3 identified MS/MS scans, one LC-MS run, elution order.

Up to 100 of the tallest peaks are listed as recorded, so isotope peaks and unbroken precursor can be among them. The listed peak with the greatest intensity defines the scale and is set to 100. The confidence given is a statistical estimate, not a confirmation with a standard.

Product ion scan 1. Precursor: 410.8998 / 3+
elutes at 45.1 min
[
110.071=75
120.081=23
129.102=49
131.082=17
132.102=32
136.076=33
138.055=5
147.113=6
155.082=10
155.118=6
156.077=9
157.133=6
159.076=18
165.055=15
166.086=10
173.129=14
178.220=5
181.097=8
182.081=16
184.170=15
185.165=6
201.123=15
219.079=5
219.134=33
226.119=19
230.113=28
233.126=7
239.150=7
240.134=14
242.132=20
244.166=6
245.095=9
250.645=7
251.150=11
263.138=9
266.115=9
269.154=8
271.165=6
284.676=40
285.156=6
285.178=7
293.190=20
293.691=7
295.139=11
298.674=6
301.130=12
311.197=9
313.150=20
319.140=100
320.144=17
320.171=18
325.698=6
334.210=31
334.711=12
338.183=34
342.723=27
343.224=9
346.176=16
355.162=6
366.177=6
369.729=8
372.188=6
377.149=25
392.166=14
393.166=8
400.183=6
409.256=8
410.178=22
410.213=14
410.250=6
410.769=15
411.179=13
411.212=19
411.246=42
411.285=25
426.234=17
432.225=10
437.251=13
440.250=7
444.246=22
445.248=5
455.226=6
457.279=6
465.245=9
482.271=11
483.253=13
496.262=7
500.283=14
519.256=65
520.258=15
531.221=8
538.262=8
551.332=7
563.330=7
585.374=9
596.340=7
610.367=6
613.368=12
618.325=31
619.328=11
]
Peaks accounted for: 110.071 imm H, 120.081 b2-H2O²⁺, 136.076 imm Y, 182.081 y1, 239.150 b2-H2O, 240.134 b2-NH3, 242.132 b4-NH3²⁺, 250.645 b4²⁺, 298.674 b5-NH3²⁺, 301.130 y2-H2O, 319.140 y2, 320.144 y2+i, 320.171 int. SIH-H2O, 338.183 int. SIH, 372.188 int. QKD, 432.225 y3, 437.251 int. VSIH, 482.271 b4-H2O, 483.253 b4-NH3, 500.283 b4, 519.256 y4, 520.258 y4+i, 585.374 a5, 596.340 b5-NH3, 613.368 b5, 618.325 y5, 619.328 y5+i
First choice: KQKDIVSIHY 0.99
Theoretical neutral mass: 1229.6768 Da | Precursor error: +0.6 ppm | Explained intensity: 38% | Species: Homo sapiens

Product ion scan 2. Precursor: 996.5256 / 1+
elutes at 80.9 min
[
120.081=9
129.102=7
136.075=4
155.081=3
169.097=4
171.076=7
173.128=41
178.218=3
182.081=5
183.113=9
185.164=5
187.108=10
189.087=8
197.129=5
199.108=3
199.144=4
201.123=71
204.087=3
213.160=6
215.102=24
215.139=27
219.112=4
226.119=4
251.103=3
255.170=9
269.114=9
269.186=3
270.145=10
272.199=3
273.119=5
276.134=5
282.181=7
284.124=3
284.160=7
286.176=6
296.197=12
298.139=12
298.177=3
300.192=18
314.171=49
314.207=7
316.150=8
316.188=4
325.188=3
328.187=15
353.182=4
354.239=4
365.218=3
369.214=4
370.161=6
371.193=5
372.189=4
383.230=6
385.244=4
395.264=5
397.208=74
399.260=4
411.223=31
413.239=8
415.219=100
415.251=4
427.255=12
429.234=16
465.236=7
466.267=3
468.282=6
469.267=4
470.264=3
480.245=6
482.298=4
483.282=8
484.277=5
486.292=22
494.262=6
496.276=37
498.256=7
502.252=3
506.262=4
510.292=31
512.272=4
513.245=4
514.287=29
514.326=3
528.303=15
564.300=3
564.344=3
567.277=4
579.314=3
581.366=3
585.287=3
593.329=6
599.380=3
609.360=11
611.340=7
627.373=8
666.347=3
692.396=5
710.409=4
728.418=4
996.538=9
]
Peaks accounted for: 136.075 imm Y, 171.076 int. TS-H2O, 173.128 a2, 182.081 y1, 185.164 int. VL-CO, 187.108 int. VD-CO, 189.087 int. TS, 197.129 int. LT-H2O, 199.144 int. VV, 201.123 b2, 213.160 int. VL, 215.102 int. VD, 215.139 int. LT, 251.103 y2-H2O, 269.114 y2, 272.199 a3, 296.197 int. VLT-H2O, 300.192 b3, 314.171 int. VVD, 314.207 int. VLT, 328.187 int. DVL, 370.161 y3, 397.208 b4-H2O, 413.239 int. VVDV, 415.219 b4, 427.255 int. VDVL, 429.234 int. DVLT, 465.236 y4-H2O, 486.292 a5, 496.276 b5-H2O, 514.287 b5, 564.300 y5-H2O, 599.380 a6, 609.360 b6-H2O, 627.373 b6, 710.409 b7-H2O, 728.418 b7
First choice: TVVDVLTSY 0.99
Theoretical neutral mass: 995.5175 Da | Precursor error: +0.8 ppm | Explained intensity: 64% | Species: Homo sapiens

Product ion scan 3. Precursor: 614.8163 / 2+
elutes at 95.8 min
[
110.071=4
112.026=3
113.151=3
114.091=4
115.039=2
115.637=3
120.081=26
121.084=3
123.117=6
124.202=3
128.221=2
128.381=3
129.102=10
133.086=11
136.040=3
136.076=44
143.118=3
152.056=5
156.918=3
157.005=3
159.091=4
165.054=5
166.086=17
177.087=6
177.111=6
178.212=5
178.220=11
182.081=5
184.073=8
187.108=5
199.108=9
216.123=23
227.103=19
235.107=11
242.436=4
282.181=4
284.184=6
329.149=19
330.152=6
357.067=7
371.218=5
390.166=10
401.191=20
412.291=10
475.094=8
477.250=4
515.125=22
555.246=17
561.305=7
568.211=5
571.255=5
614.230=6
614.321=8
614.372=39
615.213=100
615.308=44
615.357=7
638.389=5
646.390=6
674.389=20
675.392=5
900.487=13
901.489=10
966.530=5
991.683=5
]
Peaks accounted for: 120.081 imm F, 121.084 imm F+i, 136.076 imm Y, 166.086 y1, 235.107 a2, 329.149 y2, 330.152 y2+i, 390.166 int. PEY, 412.291 int. KLGI, 555.246 y4, 561.305 b5, 646.390 a6, 674.389 b6, 675.392 b6+i, 900.487 b8, 901.489 b8+i, 966.530 y8
First choice: DFKLGIPEYF 0.99
Theoretical neutral mass: 1227.6176 Da | Precursor error: +0.4 ppm | Explained intensity: 32% | Species: Homo sapiens

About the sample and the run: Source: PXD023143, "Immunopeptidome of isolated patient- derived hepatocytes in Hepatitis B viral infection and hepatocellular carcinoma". Sample organism: Homo sapiens. Conditions of this sample: extract: HLA-I bound peptides (immunoprecipitation). The experiment did not involve protease digestion of the sample. Fragmentation by HCD; spectra measured on Orbitrap Fusion Lumos.